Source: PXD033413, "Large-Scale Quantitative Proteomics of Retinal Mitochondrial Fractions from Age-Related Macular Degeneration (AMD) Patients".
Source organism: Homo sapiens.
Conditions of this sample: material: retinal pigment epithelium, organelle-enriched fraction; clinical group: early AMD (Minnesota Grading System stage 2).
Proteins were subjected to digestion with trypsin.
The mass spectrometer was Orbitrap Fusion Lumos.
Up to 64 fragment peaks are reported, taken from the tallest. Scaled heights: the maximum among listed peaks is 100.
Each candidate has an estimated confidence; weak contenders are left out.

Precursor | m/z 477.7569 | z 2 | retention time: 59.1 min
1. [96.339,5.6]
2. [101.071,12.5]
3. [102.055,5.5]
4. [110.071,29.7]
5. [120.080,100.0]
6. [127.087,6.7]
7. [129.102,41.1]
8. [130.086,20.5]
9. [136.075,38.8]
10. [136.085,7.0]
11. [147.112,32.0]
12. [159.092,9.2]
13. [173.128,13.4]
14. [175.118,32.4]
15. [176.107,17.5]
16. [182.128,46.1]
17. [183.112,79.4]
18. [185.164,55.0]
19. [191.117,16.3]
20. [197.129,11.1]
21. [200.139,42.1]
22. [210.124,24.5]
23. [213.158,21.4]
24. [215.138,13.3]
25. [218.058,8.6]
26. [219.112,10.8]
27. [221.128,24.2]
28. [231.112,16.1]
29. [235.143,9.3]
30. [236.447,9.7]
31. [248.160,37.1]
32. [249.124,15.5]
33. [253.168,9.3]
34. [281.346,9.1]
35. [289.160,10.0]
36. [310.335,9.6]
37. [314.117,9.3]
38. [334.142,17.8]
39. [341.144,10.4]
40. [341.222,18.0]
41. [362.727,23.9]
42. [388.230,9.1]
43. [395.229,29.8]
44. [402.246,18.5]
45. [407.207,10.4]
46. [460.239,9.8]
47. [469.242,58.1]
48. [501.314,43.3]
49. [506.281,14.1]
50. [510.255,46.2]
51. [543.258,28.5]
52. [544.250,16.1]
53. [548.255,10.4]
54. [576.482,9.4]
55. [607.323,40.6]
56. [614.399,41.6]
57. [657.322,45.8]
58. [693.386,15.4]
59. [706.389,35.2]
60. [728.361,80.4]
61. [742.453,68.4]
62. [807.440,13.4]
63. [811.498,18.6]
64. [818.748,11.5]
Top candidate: FTVTVTMR (prob. 99%)
Molecular formula: C42H71N11O12S | Monoisotopic mass: 953.5004 Da | Mass error: -1.2 ppm | Explained intensity: 22% | Backbone bonds with an ion: 6 of 7 | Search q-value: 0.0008 | Taxon: Homo sapiens | Neutral mass: 953.499 Da | Order taken from the database: T6-M7
Fragment assignments: 120.080 (immonium F); 175.118 (y1); 221.128 (a2); 231.112 (b2-H2O); 249.124 (b2); 407.207 (y3); 469.242 (prec-NH3²⁺); 506.281 (y4); 607.323 (y5); 706.389 (y6); 807.440 (y7)
Likely co-fragmented peptide: VIQIVINR, 2+, precursor 477.81. Ions: 213.158 (b2); 289.160 (y2); 341.222 (b3); 402.246 (y3); 501.314 (y4); 614.399 (y5); 742.453 (y6)